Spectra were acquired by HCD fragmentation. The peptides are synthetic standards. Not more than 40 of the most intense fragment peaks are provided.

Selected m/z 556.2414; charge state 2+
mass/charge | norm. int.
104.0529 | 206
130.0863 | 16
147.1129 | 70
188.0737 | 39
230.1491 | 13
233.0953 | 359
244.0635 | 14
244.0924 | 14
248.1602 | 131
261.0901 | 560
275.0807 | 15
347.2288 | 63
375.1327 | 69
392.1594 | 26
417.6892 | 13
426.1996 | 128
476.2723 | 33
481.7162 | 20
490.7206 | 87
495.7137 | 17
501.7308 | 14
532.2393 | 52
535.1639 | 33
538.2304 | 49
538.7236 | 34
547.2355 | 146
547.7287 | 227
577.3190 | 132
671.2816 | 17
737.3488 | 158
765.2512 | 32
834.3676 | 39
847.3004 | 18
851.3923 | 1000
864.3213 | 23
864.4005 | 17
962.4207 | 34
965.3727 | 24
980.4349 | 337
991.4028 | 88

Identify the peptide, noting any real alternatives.
MENC(cam)TEVTK [99%]

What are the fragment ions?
[(104.0529, "immonium M"), (130.0863, "y1-NH3+"), (147.1129, "y1+"), (230.1491, "y2-H2O+"), (233.0953, "a2+"), (244.0924, "EN internal"), (248.1602, "y2+"), (261.0901, "b2+"), (275.0807, "NC(cam) internal"), (347.2288, "y3+"), (375.1327, "b3+"), (417.6892, "y7-NH3++"), (426.1996, "y7++"), (476.2723, "y4+"), (481.7162, "y8-H2O++"), (490.7206, "y8++"), (535.1639, "b4+"), (547.2355, "precursor-H2O++"), (547.7287, "precursor-NH3++"), (577.3190, "y5+"), (737.3488, "y6+"), (765.2512, "b6+"), (834.3676, "y7-NH3+"), (847.3004, "b7-NH3+"), (851.3923, "y7+"), (864.3213, "b7+"), (962.4207, "y8-H2O+"), (965.3727, "b8+"), (980.4349, "y8+")]

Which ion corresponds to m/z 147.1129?
The signal at m/z 147.1129 is annotated y1+: the last residue (K), charge 1+.

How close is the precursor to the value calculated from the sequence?
By calculation the m/z is 556.2415, which means an error of -0.3 ppm.

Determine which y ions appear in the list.
y1, y2, y3, y4, y5, y6, y7 and y8.